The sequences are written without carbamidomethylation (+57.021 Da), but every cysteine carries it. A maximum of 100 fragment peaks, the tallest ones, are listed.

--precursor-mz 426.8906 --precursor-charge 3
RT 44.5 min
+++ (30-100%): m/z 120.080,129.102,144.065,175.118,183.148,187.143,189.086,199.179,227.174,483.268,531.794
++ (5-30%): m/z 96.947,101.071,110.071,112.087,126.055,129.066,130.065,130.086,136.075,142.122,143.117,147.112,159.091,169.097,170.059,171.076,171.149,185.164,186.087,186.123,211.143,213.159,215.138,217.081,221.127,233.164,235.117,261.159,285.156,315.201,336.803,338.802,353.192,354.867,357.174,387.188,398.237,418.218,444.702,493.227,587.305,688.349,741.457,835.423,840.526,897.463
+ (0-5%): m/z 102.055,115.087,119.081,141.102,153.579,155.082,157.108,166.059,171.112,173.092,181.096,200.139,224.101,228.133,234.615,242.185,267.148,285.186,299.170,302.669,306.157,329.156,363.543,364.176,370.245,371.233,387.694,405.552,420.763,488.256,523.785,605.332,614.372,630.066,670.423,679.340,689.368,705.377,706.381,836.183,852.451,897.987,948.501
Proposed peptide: DTPIFTCIRR
Est. probability: 0.99
Mods: only the fixed ones
Calculated mass: 1277.6550 Da
Precursor error: -4.0 ppm
Bonds covered: 6 of 9
Protein match: Chlorite dismutase (cld2, A0A0K2GDB5)
Position in protein: 220-229
Taxon: Nitrospira moscoviensis
Neutral mass: 1277.650 Da
Stretches of unproven order: D1-T2, C7-R9
Peak assignments:
112.087 → imm. R-NH3
120.080 → imm. F
157.108 → y1-H2O
175.118 → y1
189.086 → a2
217.081 → b2
302.669 → y4++
353.192 → y5++
354.867 → y8+++
418.218 → y6-NH3++
483.268 → y7++
531.794 → y8++
587.305 → y4-NH3
688.349 → y5-NH3
705.377 → y5
835.423 → y6-NH3
852.451 → y6
948.501 → y7-NH3
Likely interfering peptide: TIIIVANLKPAK (3+), giving y1 147.112, b2 215.138, y3 315.201, y6 670.423, y7 741.457, y8 840.526

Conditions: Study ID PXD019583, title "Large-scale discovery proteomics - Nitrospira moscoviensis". This one is from Nitrospira moscoviensis. Experimental condition: run type: fraction series; strain: M-1; genome: NZ_CP011801.1; material: cells; medium: NOB mineral salts medium with nitrite; setting: membrane bioreactor, steady state; extract: soluble protein fraction, high pH reversed-phase fractionated; fraction: high pH fraction 6. Proteolysis was carried out with trypsin. Analysis was carried out on Q Exactive.